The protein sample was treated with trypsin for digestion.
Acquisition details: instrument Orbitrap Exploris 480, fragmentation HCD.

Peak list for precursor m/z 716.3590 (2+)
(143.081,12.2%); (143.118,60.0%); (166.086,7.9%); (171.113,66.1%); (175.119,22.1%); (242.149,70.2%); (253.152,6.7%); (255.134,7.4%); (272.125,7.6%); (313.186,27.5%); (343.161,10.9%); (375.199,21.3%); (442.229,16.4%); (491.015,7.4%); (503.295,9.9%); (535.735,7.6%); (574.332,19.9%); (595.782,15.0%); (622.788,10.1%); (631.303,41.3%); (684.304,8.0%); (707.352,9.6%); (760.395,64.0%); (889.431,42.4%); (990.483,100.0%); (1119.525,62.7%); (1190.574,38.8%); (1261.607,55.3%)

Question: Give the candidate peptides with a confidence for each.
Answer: AVAAETEGEAKAER
Estimated confidence: very strong

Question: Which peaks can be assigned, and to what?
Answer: 175.119 = y1; 375.199 = y3; 503.295 = y4; 574.332 = y5; 760.395 = y7; 889.431 = y8; 990.483 = y9; 1119.525 = y10; 1190.574 = y11; 595.782 = y11++; 1261.607 = y12; 631.303 = y12++; 171.113 = b2; 242.149 = b3; 313.186 = b4; 442.229 = b5; 622.788 = y12-NH3++; 143.118 = a2; 707.352 = precursor-H2O++; 143.081 = internal-AA; 272.125 = internal-AAE

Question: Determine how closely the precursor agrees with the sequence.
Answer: The expected m/z is 716.3573, making the error +2.3 ppm.